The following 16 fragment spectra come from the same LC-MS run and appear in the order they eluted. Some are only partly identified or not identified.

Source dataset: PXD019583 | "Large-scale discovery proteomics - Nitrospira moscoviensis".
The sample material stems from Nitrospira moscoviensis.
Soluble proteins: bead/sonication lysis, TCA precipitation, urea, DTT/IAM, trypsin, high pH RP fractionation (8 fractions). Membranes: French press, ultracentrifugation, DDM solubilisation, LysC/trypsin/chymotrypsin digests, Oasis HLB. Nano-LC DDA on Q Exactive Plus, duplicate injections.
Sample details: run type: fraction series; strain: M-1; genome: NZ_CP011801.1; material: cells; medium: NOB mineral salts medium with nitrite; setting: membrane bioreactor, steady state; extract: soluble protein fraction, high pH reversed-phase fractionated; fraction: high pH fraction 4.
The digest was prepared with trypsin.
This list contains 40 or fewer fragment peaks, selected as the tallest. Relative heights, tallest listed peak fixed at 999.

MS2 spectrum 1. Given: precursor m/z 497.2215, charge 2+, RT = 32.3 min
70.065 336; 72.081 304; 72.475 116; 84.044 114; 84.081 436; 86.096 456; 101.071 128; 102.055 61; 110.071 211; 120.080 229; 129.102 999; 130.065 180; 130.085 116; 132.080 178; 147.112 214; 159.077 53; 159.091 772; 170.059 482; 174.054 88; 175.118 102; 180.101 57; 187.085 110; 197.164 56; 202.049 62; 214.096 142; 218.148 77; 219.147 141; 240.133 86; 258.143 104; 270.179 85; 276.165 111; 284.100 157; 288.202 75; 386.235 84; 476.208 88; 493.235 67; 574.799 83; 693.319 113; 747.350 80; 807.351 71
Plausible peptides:
  WNAEW[Dioxidation]QK (90%)
Modifications: dioxidation on W5 | Formula: C45H60N12O14 | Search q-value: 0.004 | From protein: Putative Nitrite oxidoreductase, membrane subunit (NITMOv2_3624, A0A0K2GGE5) | Location: 152-158 | Observed mass: 992.428 Da
Annotated peaks:
- imm. E-18, 84.044
- imm. K-17, 84.081
- imm. Q, 101.071
- imm. E, 102.055
- y_1-18, 129.102
- y_1-17, 130.085
- y_1, 147.112
- imm. W, 159.091
- y_2-17, 258.143
- b_2-17, 284.100
- y_3-17, 476.208
- y_3, 493.235
- y_5, 693.319
- y_6, 807.351

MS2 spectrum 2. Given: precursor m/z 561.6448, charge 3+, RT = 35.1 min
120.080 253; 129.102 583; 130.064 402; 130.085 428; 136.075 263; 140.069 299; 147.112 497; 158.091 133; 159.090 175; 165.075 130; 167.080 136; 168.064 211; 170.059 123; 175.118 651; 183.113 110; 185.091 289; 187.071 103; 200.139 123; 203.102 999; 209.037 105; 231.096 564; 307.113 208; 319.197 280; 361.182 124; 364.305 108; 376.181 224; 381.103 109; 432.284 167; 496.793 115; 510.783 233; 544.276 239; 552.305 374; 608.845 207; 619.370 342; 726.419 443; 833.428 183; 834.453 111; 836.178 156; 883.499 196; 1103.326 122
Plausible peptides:
  TEVDNRVVTVHLTAK at M+1 (90%)
Modifications: none | Formula: C72H124N22O24 | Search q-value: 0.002 | From protein: Transcriptional regulator, MarR family (NITMOv2_3818, A0A0K2GGW6) | Location: 93-107 | Observed mass: 1681.913 Da (M+1 peak)
Annotated peaks:
- y_1-18, 129.102
- y_1-17, 130.085
- y_1, 147.112
- y_2-18, 200.139
- a_2, 203.102
- b_2, 231.096
- y_3, 319.197
- y_4, 432.284
- y_5-17, 552.305
- y_11(2+), 619.370
- y_13(2+), 726.419

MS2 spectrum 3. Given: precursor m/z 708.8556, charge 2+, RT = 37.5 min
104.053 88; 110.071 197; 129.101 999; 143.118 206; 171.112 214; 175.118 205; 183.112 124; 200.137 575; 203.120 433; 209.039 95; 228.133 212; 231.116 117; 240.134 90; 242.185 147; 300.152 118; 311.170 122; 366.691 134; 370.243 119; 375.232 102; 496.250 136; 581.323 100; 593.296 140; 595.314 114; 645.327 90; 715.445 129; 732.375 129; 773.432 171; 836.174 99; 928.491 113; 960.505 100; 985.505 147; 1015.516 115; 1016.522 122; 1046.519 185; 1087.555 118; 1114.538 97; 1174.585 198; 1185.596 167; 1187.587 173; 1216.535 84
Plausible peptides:
  MVAEGPVHVTYGR at M+1 (99%)
Modifications: none | Formula: C62H98N18O18S | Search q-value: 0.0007 | From protein: Rhodanese domain-containing protein (NITMOv2_1005, A0A0K2GA36) | Location: 388-400 | Observed mass: 1415.697 Da (M+1 peak)
Annotated peaks:
- imm. M, 104.053
- imm. H, 110.071
- y_1, 175.118
- a_2, 203.120
- b_2, 231.116
- internal-VAE, 300.152
- y_6(2+), 366.691
- y_4, 496.250
- y_11(2+), 593.296
- y_5, 595.314
- y_6, 732.375
- y_8, 928.491
- y_9, 985.505
- y_11, 1185.596

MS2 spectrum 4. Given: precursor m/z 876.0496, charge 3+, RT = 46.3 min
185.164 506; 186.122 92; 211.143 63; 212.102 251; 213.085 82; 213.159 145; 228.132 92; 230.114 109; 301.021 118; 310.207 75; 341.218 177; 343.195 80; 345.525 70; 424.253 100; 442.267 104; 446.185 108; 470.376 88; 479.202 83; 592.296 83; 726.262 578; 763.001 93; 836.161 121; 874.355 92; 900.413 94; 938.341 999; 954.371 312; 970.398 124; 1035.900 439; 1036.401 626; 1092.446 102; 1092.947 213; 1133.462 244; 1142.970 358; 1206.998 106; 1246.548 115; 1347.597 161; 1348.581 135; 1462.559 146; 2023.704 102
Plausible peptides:
  LVQTLYC[Carbamidomethyl]ERPPASGDPDSC[Carbamidomethyl]GSC[Carbamidomethyl]R at M+1 (90%)
Modifications: carbamidomethylation on C7, carbamidomethylation on C19 and carbamidomethylation on C22 | Formula: C106H169N33O39S3 | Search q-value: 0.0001 | From protein: DNA polymerase III subunit delta' (holB, A0A0K2GFV6) | Location: 68-90 | Observed mass: 2625.127 Da (M+1 peak)
Annotated peaks:
- a_2, 185.164
- internal-QT-18, 212.102
- internal-DP, 213.085
- b_2, 213.159
- internal-VQ, 228.132
- internal-QT, 230.114
- b_3, 341.218
- internal-QTL, 343.195
- b_4-18, 424.253
- b_4, 442.267
- y_4, 479.202
- y_6, 726.262
- y_16(2+), 874.355
- y_8, 938.341
- y_17(2+), 954.371
- y_18(2+), 1035.900
- y_18(2+) 13C, 1036.401
- y_19(2+), 1092.446
- y_19(2+) 13C, 1092.947
- y_20(2+), 1142.970
- y_21(2+), 1206.998
- y_14, 1462.559

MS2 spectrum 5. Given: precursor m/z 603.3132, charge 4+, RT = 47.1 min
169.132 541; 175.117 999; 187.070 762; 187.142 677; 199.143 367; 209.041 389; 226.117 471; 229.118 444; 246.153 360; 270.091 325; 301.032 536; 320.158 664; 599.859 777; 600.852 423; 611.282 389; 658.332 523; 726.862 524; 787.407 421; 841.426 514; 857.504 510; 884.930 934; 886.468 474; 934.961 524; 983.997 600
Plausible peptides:
  IDTIVVSTQHSPDVTNREIER at M+1 (90%)
Modifications: none | Formula: C101H169N31O37 | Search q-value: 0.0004 | From protein: S-adenosylmethionine synthase (metK, A0A0K2G880) | Location: 177-197 | Observed mass: 2409.224 Da (M+1 peak)
Annotated peaks:
- y_1, 175.117
- b_2, 229.118
- y_11(2+), 658.332
- y_12(2+), 726.862
- y_15(2+), 884.930
- y_17(2+), 983.997

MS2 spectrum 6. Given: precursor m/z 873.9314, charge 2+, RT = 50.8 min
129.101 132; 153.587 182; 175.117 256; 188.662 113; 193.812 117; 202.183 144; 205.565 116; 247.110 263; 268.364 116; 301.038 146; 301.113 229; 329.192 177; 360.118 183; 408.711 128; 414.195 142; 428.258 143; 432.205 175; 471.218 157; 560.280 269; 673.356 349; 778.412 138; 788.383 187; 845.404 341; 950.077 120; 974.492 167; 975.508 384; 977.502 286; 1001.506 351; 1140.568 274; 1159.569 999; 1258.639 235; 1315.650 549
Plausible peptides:
  SGSSLGVGTGVGDISGSPGR (99%)
Modifications: none | Formula: C70H119N23O29 | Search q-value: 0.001 | From protein: Uncharacterized protein (NITMOv2_1768, A0A0K2GB67) | Location: 31-50 | Observed mass: 1745.848 Da | Termini: one end was not made by the enzyme
Annotated peaks:
- y_1, 175.117
- b_4-18, 301.113
- y_3, 329.192
- b_5-18, 414.195
- b_5, 432.205
- b_6-18, 471.218
- y_6, 560.280
- y_7, 673.356
- y_8, 788.383
- y_9, 845.404
- y_13, 1159.569
- y_14, 1258.639
- y_15, 1315.650

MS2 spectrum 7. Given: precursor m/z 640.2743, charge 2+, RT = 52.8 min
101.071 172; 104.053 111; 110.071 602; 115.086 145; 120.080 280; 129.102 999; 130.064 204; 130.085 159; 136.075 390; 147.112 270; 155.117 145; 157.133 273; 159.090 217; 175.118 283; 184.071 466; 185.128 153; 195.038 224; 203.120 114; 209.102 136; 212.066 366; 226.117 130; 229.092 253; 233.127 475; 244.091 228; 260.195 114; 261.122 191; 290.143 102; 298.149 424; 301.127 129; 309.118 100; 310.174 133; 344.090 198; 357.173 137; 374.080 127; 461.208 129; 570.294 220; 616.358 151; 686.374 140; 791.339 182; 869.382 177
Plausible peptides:
  NNPYSGWYHAA (80%)
  other (20%)
Observed mass: 1278.534 Da
Annotated peaks:
- imm. H, 110.071
- imm. Y, 136.075
- imm. W, 159.090
- b_2-17, 212.066
- b_2, 229.092
- y_3, 298.149
- b_3-17, 309.118
- y_4, 461.208
- y_7, 791.339

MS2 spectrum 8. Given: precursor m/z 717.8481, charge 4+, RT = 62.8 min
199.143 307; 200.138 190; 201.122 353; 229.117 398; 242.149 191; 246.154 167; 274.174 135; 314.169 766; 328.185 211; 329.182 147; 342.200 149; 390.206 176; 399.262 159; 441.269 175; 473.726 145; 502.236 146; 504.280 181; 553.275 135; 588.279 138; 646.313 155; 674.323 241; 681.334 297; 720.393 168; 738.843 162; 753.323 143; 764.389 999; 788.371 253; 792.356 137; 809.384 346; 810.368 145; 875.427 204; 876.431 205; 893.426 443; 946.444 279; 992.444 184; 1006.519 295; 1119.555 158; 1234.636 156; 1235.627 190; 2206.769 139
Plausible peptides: not identified
Observed mass: 2867.363 Da

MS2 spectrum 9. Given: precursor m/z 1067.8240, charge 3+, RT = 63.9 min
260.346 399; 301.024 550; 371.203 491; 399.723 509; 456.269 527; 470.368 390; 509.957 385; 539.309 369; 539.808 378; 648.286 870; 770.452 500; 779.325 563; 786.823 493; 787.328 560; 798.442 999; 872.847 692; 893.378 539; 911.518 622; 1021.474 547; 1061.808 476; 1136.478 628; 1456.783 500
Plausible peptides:
  RVDAVTGVITTVAGN[Deamidated]GDSGYEDKNMGGC[Carbamidomethyl]GAAR at M+2 (90%)
Modifications: deamidation on N15 and carbamidomethylation on C28 | Formula: C129H211N41O50S2 | From protein: Teneurin NHL domain-containing protein (NITMOv2_3618, A0A0K2GGC8) | Location: 333-364 | Observed mass: 3200.450 Da (M+2 peak)
Annotated peaks:
- b_3, 371.203
- b_8(2+), 399.723
- b_9(2+), 456.269
- y_7, 648.286
- a_8, 770.452
- y_8, 779.325
- y_15(2+), 786.823
- y_15(2+) 13C, 787.328
- b_8, 798.442
- y_17(2+), 872.847
- y_9, 893.378
- b_9, 911.518
- y_10, 1021.474
- y_11, 1136.478

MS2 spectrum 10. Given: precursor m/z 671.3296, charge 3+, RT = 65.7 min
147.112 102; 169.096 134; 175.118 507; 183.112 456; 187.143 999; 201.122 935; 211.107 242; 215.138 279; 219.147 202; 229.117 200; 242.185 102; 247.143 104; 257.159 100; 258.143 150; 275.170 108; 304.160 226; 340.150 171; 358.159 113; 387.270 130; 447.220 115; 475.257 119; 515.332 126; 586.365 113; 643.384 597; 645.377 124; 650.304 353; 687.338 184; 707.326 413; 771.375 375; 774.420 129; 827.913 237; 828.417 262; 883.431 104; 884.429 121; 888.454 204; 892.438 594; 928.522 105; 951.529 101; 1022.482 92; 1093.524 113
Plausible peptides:
  EVELKNPYENMGAQLVR + a sodium ion in place of a proton (+21.982 Da) (site open) (90%)
From protein: Chaperonin GroEL (groEL, A0A0K2G9S5) | Location: 58-74 | Observed mass: 2010.967 Da
Annotated peaks:
- y_1, 175.118
- a_2, 201.122
- b_2-18, 211.107
- b_2, 229.117
- internal-LK, 242.185
- y_2-17, 257.159
- b_3-18, 340.150
- b_3, 358.159
- y_3, 387.270
- y_4, 515.332
- y_5, 586.365
- y_6, 643.384
- y_11(2+), 650.304
- y_12(2+), 707.326
- y_13(2+), 771.375
- y_7, 774.420
- y_14(2+), 827.913
- y_14(2+) 13C, 828.417
- y_15-18(2+), 883.431
- y_15(2+), 892.438

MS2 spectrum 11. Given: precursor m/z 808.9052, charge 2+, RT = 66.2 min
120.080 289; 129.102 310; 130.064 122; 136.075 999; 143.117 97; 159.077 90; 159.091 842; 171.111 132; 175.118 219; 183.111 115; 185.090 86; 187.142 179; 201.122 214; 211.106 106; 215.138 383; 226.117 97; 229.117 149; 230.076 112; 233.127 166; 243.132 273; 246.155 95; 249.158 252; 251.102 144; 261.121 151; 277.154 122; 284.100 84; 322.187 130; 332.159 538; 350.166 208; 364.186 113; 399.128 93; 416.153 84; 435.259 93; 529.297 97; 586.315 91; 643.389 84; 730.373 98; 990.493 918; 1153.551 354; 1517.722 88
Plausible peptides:
  VSYIYPYLNQEAR at M+1 (99%)
Modifications: none | Formula: C75H110N18O22 | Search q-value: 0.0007 | Observed mass: 1615.796 Da (M+1 peak)
Annotated peaks:
- imm. Y, 136.075
- y_1, 175.118
- y_2, 246.155
- b_3-18, 332.159
- b_3, 350.166
- internal-SYI, 364.186
- y_6, 730.373
- y_8, 990.493
- y_9, 1153.551

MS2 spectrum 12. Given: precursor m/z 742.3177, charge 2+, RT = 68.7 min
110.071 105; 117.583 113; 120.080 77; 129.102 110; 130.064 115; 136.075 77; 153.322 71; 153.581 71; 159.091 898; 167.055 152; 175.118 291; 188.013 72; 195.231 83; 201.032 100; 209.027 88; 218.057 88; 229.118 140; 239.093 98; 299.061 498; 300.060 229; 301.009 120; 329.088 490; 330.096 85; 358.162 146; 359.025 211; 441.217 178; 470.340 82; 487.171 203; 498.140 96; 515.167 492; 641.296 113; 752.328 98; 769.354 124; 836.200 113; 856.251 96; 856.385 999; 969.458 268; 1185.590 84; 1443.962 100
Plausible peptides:
  C[Pyro-carbamidomethyl]GQWLSQAEHER (75%)
  other (25%)
Observed mass: 1482.621 Da
Annotated peaks:
- imm. H, 110.071
- imm. W, 159.091
- y_1, 175.118
- b_2, 201.032
- b_3, 329.088
- y_3, 441.217
- a_4, 487.171
- b_4-17, 498.140
- b_4, 515.167
- y_5, 641.296
- y_6-17, 752.328
- y_6, 769.354
- y_7, 856.385

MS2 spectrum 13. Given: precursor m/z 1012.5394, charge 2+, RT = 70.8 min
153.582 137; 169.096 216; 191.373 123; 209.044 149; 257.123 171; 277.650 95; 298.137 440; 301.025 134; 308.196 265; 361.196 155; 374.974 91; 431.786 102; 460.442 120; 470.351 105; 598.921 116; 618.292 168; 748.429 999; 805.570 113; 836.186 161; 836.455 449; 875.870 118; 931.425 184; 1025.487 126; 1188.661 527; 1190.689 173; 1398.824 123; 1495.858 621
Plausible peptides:
  TEPAEPPLPAALPAPVAPER at M+1 (60%)
  other (40%)
Observed mass: 2023.064 Da (M+1 peak)
Annotated peaks:
- internal-PA, 169.096
- internal-EPA, 298.137
- internal-PPL, 308.196
- y_15(2+), 748.429
- y_8, 836.455
- y_12, 1188.661
- y_15, 1495.858

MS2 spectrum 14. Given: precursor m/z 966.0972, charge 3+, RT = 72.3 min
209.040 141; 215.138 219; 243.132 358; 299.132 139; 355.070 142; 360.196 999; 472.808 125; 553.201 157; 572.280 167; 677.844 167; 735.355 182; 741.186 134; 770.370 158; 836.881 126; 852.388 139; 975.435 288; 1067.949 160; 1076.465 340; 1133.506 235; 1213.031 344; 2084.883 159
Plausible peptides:
  LETQC[Carbamidomethyl]ISDMFSDDRNTVNPTPN[Deamidated]GQR (90%)
Modifications: carbamidomethylation on C5 and deamidation on N22 | Formula: C117H186N36O46S2 | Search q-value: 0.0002 | From protein: Iron(III) dicitrate transport protein FecA (fecA, A0A0K2G9R9) | Location: 726-750 | Observed mass: 2895.270 Da
Annotated peaks:
- a_2, 215.138
- b_2, 243.132
- y_3, 360.196
- y_5, 572.280
- y_12(2+), 677.844
- y_13(2+), 735.355
- y_7, 770.370
- y_17(2+), 975.435
- y_19-17(2+), 1067.949
- y_19(2+), 1076.465
- y_21(2+), 1213.031

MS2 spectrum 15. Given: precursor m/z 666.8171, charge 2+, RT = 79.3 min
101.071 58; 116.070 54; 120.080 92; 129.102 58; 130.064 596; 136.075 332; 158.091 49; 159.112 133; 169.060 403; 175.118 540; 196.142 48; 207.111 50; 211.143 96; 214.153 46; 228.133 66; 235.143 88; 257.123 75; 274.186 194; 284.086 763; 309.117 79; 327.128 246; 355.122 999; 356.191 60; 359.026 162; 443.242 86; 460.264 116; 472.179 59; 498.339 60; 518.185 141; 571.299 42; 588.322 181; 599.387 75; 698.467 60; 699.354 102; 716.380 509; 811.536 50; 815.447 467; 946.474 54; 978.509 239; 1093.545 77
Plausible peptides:
  AN[Ammonia-loss]DAYVQQWVR (75%)
  other (25%)
Observed mass: 1331.620 Da
Annotated peaks:
- imm. Q, 101.071
- imm. Y, 136.075
- y_1-17, 158.091
- b_2, 169.060
- y_1, 175.118
- internal-VQ, 228.133
- internal-QQ, 257.123
- y_2, 274.186
- b_3, 284.086
- a_4, 327.128
- b_4, 355.122
- internal-VQQ, 356.191
- y_3-17, 443.242
- y_3, 460.264
- b_5, 518.185
- y_4-17, 571.299
- y_4, 588.322
- y_5-17, 699.354
- y_5, 716.380
- y_6, 815.447
- y_7, 978.509

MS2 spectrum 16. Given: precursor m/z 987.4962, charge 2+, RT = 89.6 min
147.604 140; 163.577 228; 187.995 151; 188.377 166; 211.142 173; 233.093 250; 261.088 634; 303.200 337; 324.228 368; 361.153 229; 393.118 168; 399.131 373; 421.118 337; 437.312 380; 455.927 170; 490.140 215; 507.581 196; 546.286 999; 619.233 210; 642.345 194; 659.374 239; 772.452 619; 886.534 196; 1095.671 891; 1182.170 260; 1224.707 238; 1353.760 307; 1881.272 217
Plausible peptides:
  MEC[Carbamidomethyl]SLEEPLILINEK[Formyl]K (85%)
  other (15%)
Modifications: carbamidomethylation on C3 and formylation on K15 | Formula: C85H144N20O29S2 | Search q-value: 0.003 | From protein: Chaperonin GroEL (groEL, A0A0K2G9S5) | Location: 210-225 | Observed mass: 1972.978 Da
Annotated peaks:
- internal-PL, 211.142
- a_2, 233.093
- b_2, 261.088
- y_2, 303.200
- internal-PLI, 324.228
- internal-C[Carbamidomethyl]SL, 361.153
- a_3, 393.118
- b_3, 421.118
- internal-PLIL, 437.312
- b_4-18, 490.140
- y_4, 546.286
- y_5-17, 642.345
- y_5, 659.374
- y_6, 772.452
- y_9, 1095.671
- y_10, 1224.707
- y_11, 1353.760